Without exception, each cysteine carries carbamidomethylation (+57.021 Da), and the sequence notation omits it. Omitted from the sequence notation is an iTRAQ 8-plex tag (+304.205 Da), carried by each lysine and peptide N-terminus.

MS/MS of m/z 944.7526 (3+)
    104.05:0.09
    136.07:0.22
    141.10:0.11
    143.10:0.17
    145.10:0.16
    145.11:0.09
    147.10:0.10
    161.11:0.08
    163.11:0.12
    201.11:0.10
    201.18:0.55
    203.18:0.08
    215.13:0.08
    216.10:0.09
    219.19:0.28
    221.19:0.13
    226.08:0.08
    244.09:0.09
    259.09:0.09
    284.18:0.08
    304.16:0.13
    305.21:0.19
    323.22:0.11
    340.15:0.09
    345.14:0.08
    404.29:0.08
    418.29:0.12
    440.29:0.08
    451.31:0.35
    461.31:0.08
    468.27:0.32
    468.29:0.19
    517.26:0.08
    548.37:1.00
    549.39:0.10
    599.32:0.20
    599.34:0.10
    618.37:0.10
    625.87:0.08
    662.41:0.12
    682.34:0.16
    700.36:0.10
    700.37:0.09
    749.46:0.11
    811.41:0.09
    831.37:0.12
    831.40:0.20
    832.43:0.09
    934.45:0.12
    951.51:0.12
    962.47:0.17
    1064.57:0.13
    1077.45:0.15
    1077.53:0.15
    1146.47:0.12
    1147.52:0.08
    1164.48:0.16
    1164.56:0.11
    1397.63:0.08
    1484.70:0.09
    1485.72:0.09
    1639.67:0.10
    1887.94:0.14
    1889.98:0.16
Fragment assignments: immonium M = 104.05 | immonium Y = 136.07 | int TNE = 345.14 | a1 = 440.29 | y1 = 451.31 | b1 = 468.27 | y2 = 548.37 | b2 = 599.32 | y3 = 662.41 | b3-H2O = 682.34 | b3 = 700.36 | b4 = 831.40 | y6 = 951.51 | y7 = 1064.57 | b6 = 1077.45 | b7-H2O = 1146.47 | b11 = 1639.67
Proposed peptide: YMTMMDSMTNEELDSSNPK (prob. 99%)
Modified residues: only the fixed ones; Chemical formula: C103[13C]14H190N28[15N]2O42S4; Theoretical neutral mass: 2831.2947 Da; Cleavages seen: 11 of 18; Organism: Arachis hypogaea; Observed mass: 2831.236 Da

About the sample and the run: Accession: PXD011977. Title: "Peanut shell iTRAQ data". This one is from Arachis hypogaea. Sample conditions: run type: fraction series; material: shell; extract: high-pH reversed-phase peptide fraction; itraq channels: mixed treatment conditions. Protein cleavage by trypsin. Instrument used: TripleTOF 5600.